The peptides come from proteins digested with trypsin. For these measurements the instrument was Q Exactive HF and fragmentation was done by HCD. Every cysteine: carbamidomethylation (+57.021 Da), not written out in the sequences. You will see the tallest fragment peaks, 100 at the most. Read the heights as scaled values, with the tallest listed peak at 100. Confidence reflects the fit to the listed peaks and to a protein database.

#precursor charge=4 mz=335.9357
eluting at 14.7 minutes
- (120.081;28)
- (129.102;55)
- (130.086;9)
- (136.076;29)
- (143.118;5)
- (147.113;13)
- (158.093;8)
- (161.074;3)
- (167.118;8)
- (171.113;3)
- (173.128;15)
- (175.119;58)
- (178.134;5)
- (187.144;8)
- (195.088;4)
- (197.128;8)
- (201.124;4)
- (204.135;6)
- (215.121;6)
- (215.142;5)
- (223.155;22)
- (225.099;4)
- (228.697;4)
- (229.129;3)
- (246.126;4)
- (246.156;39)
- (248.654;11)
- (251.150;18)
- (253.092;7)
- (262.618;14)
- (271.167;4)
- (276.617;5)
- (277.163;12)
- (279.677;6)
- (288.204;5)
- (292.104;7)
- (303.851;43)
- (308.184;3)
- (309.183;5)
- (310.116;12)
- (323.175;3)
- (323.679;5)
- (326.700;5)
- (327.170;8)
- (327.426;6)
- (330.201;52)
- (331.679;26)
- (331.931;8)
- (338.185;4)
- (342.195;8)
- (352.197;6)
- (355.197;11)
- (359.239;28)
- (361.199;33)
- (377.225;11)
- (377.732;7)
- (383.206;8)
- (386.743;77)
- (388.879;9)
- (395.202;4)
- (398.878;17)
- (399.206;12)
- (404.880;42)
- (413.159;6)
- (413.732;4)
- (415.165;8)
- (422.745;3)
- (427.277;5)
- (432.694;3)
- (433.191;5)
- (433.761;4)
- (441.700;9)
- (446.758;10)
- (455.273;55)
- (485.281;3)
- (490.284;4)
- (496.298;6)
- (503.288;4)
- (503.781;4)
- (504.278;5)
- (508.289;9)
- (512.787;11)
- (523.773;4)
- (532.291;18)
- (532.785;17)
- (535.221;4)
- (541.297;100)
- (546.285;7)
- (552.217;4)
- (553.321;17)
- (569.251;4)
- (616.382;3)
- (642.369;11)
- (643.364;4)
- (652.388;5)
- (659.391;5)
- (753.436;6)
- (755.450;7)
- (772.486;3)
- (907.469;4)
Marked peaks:
158.093  y1-NH3
175.119  y1
223.155  int HL-CO
225.099  int DH-CO
251.150  int HL
253.092  int DH
271.167  y4-NH3++
276.617  b5-NH3++
279.677  y4++
303.851  y7+++
310.116  int GDH
330.201  y5++
331.679  p-NH3++++
331.931  p-NH3++++ isotope
342.195  y8+++
352.197  int HLT
361.199  y9+++
386.743  y6++
404.880  y10+++
415.165  b4-NH3
427.277  y3-NH3
446.758  y7-NH3++
455.273  y7++
485.281  int TNLR
503.781  y8-H2O++
504.278  y8-NH3++
512.787  y8++
532.291  y9-H2O++
532.785  y9-NH3++
541.297  y9++
569.251  b5
642.369  y5-NH3
659.391  y5
755.450  y6-NH3
772.486  y6
Potential peptides:
* KMGDHLTNLRR - high, 99%
Elemental formula: C55H97N21O16S
Precursor error: -0.4 ppm
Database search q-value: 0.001